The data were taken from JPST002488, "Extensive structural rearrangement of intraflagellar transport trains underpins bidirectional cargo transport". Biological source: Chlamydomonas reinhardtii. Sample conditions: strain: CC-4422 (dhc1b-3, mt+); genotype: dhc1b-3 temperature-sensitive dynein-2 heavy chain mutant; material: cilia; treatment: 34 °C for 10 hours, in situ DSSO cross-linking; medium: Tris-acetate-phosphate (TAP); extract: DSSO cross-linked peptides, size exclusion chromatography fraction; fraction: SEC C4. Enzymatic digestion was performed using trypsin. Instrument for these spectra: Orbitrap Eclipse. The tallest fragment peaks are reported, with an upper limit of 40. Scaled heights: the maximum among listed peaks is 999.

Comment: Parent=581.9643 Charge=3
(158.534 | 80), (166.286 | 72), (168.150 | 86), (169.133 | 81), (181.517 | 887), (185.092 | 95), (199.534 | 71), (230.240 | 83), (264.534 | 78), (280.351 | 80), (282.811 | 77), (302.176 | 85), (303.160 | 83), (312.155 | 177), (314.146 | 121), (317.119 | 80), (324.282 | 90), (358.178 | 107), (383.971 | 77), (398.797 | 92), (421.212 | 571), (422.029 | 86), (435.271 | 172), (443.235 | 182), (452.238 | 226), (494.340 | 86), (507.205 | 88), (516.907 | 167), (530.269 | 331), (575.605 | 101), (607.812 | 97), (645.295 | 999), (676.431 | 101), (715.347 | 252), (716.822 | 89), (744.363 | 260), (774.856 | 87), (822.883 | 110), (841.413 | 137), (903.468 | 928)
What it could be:
- LALHPGAAGDPVDSGGGPR | highly likely, 90%
Modified residues: none
Molecular formula: C74H118N24O25
Theoretical neutral mass: 1742.8700 Da
Mass error: +0.6 ppm
Order not shown by the fragments: L1-H4, P5-D10, G15-R19
Peak annotations: y7 at 645.30 | b10 at 903.47 | y9++ at 421.21 | y6 at 530.27 | y8 at 744.36 | b10++ at 452.24 | y5 at 443.24 | int. DPV at 312.16 | b4 at 435.27 | y9 at 841.41 | y7-H2O++ at 314.15 | b13++ at 607.81